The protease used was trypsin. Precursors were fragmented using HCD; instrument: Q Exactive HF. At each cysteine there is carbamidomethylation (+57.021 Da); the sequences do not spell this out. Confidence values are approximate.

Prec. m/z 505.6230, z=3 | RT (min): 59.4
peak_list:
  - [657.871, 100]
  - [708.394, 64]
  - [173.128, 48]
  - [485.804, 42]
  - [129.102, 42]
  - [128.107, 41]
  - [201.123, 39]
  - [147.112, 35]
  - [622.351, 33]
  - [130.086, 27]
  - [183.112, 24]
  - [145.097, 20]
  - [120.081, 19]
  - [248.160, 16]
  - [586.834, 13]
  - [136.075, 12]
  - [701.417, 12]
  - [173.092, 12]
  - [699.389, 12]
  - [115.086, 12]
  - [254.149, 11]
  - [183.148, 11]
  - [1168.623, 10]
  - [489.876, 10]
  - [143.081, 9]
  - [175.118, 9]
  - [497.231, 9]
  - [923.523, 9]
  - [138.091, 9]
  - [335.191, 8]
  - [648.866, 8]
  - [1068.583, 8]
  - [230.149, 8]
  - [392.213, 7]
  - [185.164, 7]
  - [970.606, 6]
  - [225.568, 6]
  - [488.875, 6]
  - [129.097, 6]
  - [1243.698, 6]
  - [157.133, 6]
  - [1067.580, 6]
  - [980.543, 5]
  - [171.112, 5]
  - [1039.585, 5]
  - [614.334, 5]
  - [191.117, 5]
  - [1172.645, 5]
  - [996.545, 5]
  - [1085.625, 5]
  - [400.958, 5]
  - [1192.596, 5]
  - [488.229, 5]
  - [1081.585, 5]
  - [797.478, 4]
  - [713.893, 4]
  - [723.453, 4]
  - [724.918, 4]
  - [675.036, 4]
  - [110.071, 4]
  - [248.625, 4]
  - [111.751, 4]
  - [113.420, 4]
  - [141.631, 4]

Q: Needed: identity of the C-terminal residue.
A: K = lysine.

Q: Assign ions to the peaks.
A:
657.871 → y13^2
708.394 → y14^2
173.128 → a2
485.804 → y9^2
129.102 → y1-H2O
201.123 → b2
147.112 → y1
622.351 → y12^2
130.086 → y1-NH3
183.112 → b2-H2O
145.097 → int. TA-CO
248.160 → y2
586.834 → y11^2
701.417 → y7
173.092 → int. TA
699.389 → y14-H2O^2
115.086 → int. AA-CO
254.149 → b3-H2O
143.081 → int. AA
335.191 → y3
648.866 → y13-H2O^2
230.149 → y2-H2O
392.213 → y4
970.606 → y9
1243.698 → y12
171.112 → int. LG
1085.625 → y10

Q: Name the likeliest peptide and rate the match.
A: VTAASDLRPVLGSTK
Estimated probability: 99%
Alternatives: none close

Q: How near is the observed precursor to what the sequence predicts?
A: Referenced to the computed m/z of 505.6227, the error is +0.5 ppm.

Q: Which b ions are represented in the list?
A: b2.

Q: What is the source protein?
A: Probable pectinesterase/pectinesterase inhibitor 17 (PME17, O22149, Arabidopsis thaliana), residues 399 to 413 (shared; other genes: 1).

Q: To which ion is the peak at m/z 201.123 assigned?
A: That peak, m/z 201.123, is b2: the first 2 residues (VT), charge 1+.